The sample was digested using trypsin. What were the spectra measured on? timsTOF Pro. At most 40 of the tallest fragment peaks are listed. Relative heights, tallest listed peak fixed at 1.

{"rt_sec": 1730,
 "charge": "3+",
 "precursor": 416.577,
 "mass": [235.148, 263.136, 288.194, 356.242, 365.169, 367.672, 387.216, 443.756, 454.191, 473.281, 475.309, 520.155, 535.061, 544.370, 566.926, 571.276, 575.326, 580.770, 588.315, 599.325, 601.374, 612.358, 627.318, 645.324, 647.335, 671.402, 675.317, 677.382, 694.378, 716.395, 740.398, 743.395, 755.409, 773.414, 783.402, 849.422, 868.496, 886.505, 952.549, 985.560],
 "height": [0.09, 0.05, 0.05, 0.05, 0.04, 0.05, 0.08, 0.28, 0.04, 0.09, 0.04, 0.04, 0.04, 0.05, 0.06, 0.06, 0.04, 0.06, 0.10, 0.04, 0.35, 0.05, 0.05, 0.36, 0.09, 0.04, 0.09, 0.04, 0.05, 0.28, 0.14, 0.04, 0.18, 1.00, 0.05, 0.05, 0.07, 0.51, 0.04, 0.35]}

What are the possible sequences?
YVVLGDGQIRK
Est. probability: 99%

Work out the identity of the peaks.
- a2, 235.15
- b2, 263.14
- y7(2+), 387.22
- y8(2+), 443.76
- y5, 601.37
- b6, 647.34
- y6, 716.40
- y7-H2O, 755.41
- y7, 773.41
- y8-H2O, 868.50
- y8, 886.51
- y9, 985.56

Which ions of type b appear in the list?
b2 and b6.

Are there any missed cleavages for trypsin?
The enzyme failed to cut after R10, giving a count of 1.

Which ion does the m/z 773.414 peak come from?
The peak at m/z 773.414 comes from y7, that is, the last 7 residues (GDGQIRK), charge 1+.

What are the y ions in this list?
y5, y6, y7, y8 and y9.